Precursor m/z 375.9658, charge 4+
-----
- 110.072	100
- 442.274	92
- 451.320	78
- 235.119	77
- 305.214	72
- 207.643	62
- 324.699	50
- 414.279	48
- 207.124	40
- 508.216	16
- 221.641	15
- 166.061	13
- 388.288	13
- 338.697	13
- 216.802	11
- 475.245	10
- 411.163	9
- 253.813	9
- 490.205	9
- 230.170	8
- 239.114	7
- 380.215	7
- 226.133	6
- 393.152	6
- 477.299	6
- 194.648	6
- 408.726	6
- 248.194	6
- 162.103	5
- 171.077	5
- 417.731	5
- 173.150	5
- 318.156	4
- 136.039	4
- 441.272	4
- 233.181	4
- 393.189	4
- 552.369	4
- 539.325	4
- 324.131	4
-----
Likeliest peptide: (tmtpro)-HPHTGDTK(tmtpro) (99%)
Modified residues: a TMTpro tag on the N-terminus and a TMTpro tag on K8
Chemical formula: C53[13C]14H107N15[15N]4O19
Error: -0.1 ppm
Share of listed intensity explained: 72%
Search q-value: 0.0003
Source protein: Death-associated protein 1 (DAP, P51397)
Precursor neutral mass: 1499.834 Da
Peak labels:
y1	451.320
y2	552.369
b1	442.274
b1²⁺	221.641
b2	539.325
b3²⁺	338.697
b3³⁺	226.133
b5²⁺	417.731
b6²⁺	475.245
b4-H2O²⁺	380.215
b5-H2O²⁺	408.726
a1	414.279
int(PH-CO)	207.124
int(PH)	235.119
int(HT)	239.114
int(PHTG)	393.189
int(HTGD)	411.163
int(PHTGD)	508.216
Imm-H	110.072
tag ion	305.214

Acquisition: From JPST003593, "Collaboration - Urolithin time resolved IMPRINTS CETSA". Organism of origin: Homo sapiens. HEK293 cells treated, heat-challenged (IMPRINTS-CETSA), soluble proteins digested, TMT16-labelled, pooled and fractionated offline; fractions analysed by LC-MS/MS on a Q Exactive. The sample: strain: HEK293; material: cells; fraction: 8. Protein digestion was performed with trypsin. The instrument was Q Exactive, and the fragmentation method was HCD.